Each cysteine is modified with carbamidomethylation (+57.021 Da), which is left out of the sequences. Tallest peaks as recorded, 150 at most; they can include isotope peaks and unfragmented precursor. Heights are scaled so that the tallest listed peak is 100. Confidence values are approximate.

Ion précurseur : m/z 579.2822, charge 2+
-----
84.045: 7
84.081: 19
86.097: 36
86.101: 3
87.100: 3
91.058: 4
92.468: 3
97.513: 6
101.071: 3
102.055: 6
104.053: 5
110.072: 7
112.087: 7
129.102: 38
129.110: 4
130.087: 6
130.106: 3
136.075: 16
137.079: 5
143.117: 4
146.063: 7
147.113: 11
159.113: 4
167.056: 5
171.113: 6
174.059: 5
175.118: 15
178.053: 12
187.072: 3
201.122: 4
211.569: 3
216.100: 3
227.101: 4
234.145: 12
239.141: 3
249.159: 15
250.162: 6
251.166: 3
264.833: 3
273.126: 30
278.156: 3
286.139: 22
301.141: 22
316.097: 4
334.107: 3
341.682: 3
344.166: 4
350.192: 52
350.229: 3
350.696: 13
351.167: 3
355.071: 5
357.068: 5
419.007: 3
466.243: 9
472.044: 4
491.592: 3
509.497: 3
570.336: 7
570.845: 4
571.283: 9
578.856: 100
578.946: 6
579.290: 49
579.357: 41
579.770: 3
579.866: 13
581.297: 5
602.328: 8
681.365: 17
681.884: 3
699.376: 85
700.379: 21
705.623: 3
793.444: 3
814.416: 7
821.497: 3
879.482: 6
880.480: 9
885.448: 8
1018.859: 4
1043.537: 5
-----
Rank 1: [Acetyl]-MVADPPRDSK, probability 0.99
Chemical formula: C48H80N14O17S
Error: -4.2 ppm
Protein: Neutral amino acid transporter B(0) (SLC1A5, Q15758)
Location: 1-10
Organism: Homo sapiens
Fragment matches: 84.08: immonium K-NH3; 104.05: immonium M; 112.09: immonium R-NH3; 129.10: y1-H2O; 130.09: y1-NH3; 130.11: y1-H2O M+1; 146.06: a1; 147.11: y1; 174.06: b1; 234.15: y2; 273.13: b2; 286.14: int(VAD); 341.68: y6-NH3++; 344.17: b3; 350.19: y6++; 350.70: y6++ M+1; 466.24: int(DPPR); 579.29: prec++; 602.33: y5; 681.37: y6-H2O; 699.38: y6; 700.38: y6 M+1; 814.42: y7; 885.45: y8

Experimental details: Species listed for the study: Homo sapiens and Mus musculus. The proteins underwent trypsin digestion. MS instrument: Q Exactive.